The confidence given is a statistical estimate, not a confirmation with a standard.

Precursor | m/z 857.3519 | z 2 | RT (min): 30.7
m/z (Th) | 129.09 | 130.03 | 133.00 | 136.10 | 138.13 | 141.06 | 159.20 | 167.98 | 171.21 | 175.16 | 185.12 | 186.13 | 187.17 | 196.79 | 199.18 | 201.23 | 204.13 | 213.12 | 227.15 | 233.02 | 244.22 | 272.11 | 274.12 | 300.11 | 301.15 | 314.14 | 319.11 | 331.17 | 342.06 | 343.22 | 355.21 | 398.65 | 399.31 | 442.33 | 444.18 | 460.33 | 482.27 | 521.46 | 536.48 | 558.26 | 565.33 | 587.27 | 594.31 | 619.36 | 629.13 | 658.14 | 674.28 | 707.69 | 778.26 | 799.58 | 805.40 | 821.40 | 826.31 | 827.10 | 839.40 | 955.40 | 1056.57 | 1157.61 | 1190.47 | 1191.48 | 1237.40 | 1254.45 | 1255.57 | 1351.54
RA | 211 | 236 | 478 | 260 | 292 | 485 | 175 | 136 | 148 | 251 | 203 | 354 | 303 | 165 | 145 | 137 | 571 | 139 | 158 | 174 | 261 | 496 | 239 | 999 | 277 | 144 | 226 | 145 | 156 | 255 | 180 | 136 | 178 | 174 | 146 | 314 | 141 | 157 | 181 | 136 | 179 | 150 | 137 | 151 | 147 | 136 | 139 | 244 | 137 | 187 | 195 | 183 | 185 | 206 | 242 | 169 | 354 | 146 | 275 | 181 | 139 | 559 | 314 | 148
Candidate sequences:
  LWC[+57.0215]PTTENM[+15.9949]DMDGK - 95%
Mods: carbamidomethylation on C3 and oxidation on M9; Chemical formula: C70H108N18O26S3; Calculated monoisotopic mass: 1712.6844 Da; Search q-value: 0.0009; Protein: Epididymal sperm-binding protein 1 (ELSPBP1, Q7YR83); Species: Sus scrofa
Ion assignments:
b2	300.11
y2	204.13
y11	1254.45
a2	272.11
y2-H2O	186.13
y9	1056.57
y11+i	1255.57
b3	460.33
y12^2	707.69
y1-NH3	130.03
y3	319.11
y1-H2O	129.09
y7	826.31
y5	565.33
imm(W)	159.20
y8	955.40
b5	658.14

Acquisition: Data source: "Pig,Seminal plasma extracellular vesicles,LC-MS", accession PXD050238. Sample from Sus scrofa domesticus. Sample details: strain: Yorkshire; material: seminal plasma extracellular vesicles; extract: ultracentrifugation-isolated vesicles, urea lysis, FASP trypsin digest. Protein cleavage by trypsin. Spectra from Orbitrap Fusion, fragmentation method HCD. Fragments were measured at unit resolution, so match them within 0.5 m/z.